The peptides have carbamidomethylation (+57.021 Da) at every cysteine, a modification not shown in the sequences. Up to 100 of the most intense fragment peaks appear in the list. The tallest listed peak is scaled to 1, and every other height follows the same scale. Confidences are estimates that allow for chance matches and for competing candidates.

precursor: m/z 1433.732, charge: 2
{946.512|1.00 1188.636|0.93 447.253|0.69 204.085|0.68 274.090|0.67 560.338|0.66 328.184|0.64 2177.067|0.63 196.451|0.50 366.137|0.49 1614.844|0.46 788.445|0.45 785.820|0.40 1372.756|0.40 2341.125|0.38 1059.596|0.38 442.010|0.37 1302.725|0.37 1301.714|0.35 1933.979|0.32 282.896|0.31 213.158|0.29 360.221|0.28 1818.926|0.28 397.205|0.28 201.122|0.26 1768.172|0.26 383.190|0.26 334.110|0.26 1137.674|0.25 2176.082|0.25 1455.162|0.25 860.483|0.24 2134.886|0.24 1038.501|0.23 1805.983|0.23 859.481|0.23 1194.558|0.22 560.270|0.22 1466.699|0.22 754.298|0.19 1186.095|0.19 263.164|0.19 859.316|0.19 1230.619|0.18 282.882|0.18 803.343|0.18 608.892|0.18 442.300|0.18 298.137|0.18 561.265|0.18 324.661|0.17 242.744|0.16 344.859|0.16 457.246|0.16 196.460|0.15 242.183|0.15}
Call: LVDISYGGENGFNQAIELSAEVLSNVK
ID confidence: 0.99
Close rivals: nothing close
Chemical formula: C126H200N32O44
Intensity explained: 44%
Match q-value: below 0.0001
Organism: Sparus aurata
Residues the ladder does not order: L1-V2, I4-Y6, G7-F12, N13-Q14, E21-V22, N25-K27
Annotation: 946.512 (y9), 1188.636 (y11), 447.253 (y4), 560.338 (y5), 328.184 (b3), 2177.067 (y21 13C), 1614.844 (y15), 788.445 (y7), 1372.756 (y13), 1059.596 (y10), 1302.725 (y12 13C), 1301.714 (y12), 213.158 (b2), 360.221 (y3), 2176.082 (y21), 860.483 (y8 13C), 859.481 (y8)

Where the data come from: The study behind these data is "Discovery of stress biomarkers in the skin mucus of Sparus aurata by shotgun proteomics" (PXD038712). The biological source of the sample is Sparus aurata. Sample conditions: material: skin mucus; treatment: hypoxia. Proteolysis: trypsin. The mass spectrometer was Q Exactive.